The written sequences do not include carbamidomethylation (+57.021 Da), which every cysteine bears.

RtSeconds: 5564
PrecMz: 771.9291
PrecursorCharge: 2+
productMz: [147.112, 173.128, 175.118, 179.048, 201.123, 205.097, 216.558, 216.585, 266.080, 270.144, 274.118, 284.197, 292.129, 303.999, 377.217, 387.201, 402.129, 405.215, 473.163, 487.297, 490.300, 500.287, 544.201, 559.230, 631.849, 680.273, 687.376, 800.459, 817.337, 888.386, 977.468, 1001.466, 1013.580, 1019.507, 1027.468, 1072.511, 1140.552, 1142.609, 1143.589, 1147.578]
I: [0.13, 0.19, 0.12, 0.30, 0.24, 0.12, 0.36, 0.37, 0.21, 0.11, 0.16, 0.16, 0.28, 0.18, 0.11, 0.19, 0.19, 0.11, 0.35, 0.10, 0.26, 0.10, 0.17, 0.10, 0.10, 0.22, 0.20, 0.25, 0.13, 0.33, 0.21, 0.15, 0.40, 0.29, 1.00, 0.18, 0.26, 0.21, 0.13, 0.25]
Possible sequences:
#1 SLSLEGGVLAEALQR - 99%
Molecular formula: C66H115N19O23
Calculated monoisotopic mass: 1541.8413 Da
Precursor mass error: +1.5 ppm
Intensity explained: 22%
Bond coverage: 7 of 14
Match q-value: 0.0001
Protein match: Protein tyrosine phosphatase receptor type N2 (PTPRN2, F1MDF8)
Protein positions: 137-151
Species: Bos taurus
Measured neutral mass: 1541.844 Da
Matched peaks: {"y1": 175.118, "y4": 487.297, "y6": 687.376, "y7": 800.459, "y10": 1013.580, "y11": 1142.609, "b2": 201.123, "b3-H2O": 270.144, "a2": 173.128, "int. VLA": 284.197}
Probably co-isolated: FGSLLPIHPVMSSC [z=2] - y1 179.048, b2 205.097, y2 266.080, b3 292.129, b4 405.215, y6 680.273, y9 1027.468, y10 1140.552

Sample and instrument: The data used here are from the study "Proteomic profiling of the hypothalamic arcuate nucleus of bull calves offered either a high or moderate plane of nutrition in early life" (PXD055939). Sampled organism(s): Bos taurus. Tissue homogenised with beads, protein extracted and digested with the PreOmics iST kit; peptides in 3% acetonitrile/0.1% formic acid analysed by label-free nanoLC-MS/MS on an M-Class UPLC coupled to a Q Exactive HF-X; MaxQuant/Andromeda search. Sample details: material: hypothalamic arcuate nucleus. Enzyme used for proteolysis: trypsin. Method used for fragmentation: HCD.